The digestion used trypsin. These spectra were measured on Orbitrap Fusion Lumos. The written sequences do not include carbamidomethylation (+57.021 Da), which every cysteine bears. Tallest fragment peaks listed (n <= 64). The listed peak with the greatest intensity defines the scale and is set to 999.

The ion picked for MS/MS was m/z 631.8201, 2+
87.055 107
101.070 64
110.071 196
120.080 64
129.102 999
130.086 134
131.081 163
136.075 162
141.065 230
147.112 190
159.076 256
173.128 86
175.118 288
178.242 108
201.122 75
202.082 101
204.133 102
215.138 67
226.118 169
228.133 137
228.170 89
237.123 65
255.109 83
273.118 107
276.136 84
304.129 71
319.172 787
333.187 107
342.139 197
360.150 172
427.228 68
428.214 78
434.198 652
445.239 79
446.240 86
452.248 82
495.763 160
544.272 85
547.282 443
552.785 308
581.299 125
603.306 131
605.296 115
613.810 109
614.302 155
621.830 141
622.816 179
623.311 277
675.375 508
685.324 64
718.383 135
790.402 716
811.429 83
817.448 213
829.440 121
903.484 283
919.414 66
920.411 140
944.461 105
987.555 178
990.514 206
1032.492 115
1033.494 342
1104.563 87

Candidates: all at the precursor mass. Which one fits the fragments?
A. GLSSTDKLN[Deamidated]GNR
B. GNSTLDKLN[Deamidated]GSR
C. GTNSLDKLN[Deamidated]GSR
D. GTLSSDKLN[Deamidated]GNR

C, namely GTNSLDKLN[Deamidated]GSR. Looking at matched b and y ions, we get 2 for A, 12 for B, 18 for C and 5 for D.

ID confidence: 99%
What each peak is:
y3 319.172
y7 790.402
y4 434.198
y6 675.375
y5 547.282
y10++ 552.785
y1 175.118
y8 903.484
precursor-NH3++ 623.311
b2 159.076
b2-H2O 141.065
y9 990.514
b4-H2O 342.139
precursor-H2O++ 622.816
b4 360.150
a2 131.081
y9++ 495.763
y11++ 603.306
b8 829.440
imm. N 87.055
b3 273.118
b9 944.461
internal NS 202.082
y10 1104.563
internal SL-CO 173.128
y10-NH3++ 544.272
b3-H2O 255.109
b8-H2O 811.429
y8++ 452.248
internal SL 201.122